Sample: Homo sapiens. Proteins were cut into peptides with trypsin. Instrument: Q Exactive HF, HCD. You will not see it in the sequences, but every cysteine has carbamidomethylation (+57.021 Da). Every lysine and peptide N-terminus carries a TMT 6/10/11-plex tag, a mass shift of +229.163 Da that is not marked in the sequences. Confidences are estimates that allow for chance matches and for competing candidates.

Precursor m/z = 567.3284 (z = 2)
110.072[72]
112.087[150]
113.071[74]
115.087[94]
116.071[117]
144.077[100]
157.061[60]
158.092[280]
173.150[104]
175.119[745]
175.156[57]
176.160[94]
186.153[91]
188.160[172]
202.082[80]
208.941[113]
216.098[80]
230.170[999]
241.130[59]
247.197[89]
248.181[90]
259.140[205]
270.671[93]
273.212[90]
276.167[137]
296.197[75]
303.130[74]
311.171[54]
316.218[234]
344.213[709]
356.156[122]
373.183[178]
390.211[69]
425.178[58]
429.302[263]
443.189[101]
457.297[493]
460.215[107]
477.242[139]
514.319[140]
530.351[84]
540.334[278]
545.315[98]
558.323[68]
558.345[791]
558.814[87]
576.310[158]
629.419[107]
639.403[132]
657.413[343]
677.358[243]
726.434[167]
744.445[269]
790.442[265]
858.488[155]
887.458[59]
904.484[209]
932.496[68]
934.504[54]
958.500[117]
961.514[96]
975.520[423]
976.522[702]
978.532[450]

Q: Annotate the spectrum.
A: 175.119 is y1 +R; 276.167 is y2 +T; 390.211 is y3 +N; 477.242 is y4 +S; 576.310 is y5 +V; 677.358 is y6 +T; 790.442 is y7 +L; 344.213 is b1 +N; 457.297 is b2 +L; 558.345 is b3 +T; 657.413 is b4 +V; 744.445 is b5 +S; 858.488 is b6 +N; 158.092 is y1-NH3; 259.140 is y2-NH3; 373.183 is y3-NH3; 460.215 is y4-NH3; 540.334 is b3-H2O; 639.403 is b4-H2O; 726.434 is b5-H2O; 316.218 is a1; 429.302 is a2; 530.351 is a3; 629.419 is a4; 558.323 is parent-H2O++; 558.814 is parent-NH3++; 202.082 is int SN; 216.098 is int NT; 303.130 is int SNT; 112.087 is R-NH3 immonium; 230.170 is whole tag

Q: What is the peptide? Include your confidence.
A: NLTVSNTR
Probability correct: 99%
Competing matches: nothing close

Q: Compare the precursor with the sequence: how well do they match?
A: That is an error of +1.7 ppm, since the calculated m/z is 567.3274.